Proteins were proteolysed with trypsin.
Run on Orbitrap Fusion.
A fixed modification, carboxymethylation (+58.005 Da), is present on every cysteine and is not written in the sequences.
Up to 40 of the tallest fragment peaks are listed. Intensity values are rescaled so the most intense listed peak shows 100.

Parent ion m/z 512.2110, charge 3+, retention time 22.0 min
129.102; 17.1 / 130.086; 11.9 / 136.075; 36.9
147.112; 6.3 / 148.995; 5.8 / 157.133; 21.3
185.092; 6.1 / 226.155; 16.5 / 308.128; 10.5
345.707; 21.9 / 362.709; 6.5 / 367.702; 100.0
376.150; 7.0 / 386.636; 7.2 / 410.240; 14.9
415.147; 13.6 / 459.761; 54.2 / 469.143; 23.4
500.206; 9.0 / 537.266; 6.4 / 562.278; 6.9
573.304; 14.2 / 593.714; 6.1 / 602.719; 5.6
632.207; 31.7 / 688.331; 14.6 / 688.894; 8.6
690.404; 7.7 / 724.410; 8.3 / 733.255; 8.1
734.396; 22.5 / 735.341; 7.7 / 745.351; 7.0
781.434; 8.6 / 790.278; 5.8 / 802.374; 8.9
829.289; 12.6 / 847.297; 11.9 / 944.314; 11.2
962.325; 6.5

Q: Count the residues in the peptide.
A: Residue count: 13.

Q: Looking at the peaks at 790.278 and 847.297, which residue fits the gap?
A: Observed 57.019, residue mass 57.021, matched to glycine (G).

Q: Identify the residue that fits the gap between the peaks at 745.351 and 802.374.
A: The match is glycine (G): gap 57.023, residue mass 57.021.

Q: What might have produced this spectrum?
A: KPSPYDGGTYCCK (confident)

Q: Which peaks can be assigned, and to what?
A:
mz,ion
129.102,y1-H2O
130.086,y1-NH3
136.075,imm Y
147.112,y1
185.092,internal PS
226.155,b2
308.128,y2
376.150,internal PYD
386.636,y6-H2O++
410.240,b4
415.147,y7-H2O++
469.143,y3
573.304,b5
602.719,y10-H2O++
632.207,y4
688.331,b6
733.255,y5
745.351,b7
790.278,y6
802.374,b8
829.289,y7-H2O
847.297,y7
944.314,y8-H2O
962.325,y8

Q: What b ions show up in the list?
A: b2, b4, b5, b6, b7 and b8.

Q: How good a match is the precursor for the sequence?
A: With a calculated m/z of 512.2111, the error comes to -0.3 ppm.

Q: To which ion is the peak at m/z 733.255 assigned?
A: m/z 733.255 is labelled y5, which refers to the last 5 residues (TYCCK), charge 1+.

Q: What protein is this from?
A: Myosin-binding protein C, slow-type (MYBPC1, A0A4X1T308), residues 1183 to 1195; the same sequence is also encoded elsewhere (other genes: 5).